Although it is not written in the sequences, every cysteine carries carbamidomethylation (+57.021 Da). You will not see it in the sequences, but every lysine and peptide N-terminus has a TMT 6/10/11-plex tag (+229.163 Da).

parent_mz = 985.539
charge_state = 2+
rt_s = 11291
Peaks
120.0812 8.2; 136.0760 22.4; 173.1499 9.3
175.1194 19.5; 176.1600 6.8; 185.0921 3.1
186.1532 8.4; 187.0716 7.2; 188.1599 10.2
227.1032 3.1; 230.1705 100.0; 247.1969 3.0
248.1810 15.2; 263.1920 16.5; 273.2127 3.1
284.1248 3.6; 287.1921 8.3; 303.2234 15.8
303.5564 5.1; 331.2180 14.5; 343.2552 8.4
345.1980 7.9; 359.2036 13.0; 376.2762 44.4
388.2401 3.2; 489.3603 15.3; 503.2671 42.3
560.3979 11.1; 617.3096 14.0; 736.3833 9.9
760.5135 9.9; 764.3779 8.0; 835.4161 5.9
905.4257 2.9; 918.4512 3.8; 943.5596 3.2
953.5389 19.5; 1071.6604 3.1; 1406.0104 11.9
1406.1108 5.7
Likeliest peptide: TGDNFAM(ox)LDSLALK [0.99]
Modifications: oxidation on M7; Calculated monoisotopic mass: 1969.0596 Da; Explained intensity: 62%; Bond coverage: 10 of 13
Fragment matches: [(230.1705, "cleaved tag"), (376.2762, "y1"), (503.2671, "b3"), (953.5389, "prec-64^2"), (303.2234, "a1"), (489.3603, "y2"), (331.2180, "b1"), (617.3096, "b4"), (560.3979, "y3"), (736.3833, "a5"), (760.5135, "y5"), (120.0812, "F immonium"), (764.3779, "b5"), (835.4161, "b6"), (918.4512, "b7-64"), (388.2401, "b2"), (1071.6604, "y8-64")]

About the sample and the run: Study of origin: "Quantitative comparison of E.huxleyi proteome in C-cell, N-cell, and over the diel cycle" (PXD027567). Sample: Emiliania huxleyi. Cleaved with trypsin. MS2 spectra: HCD, acquired on Q Exactive HF.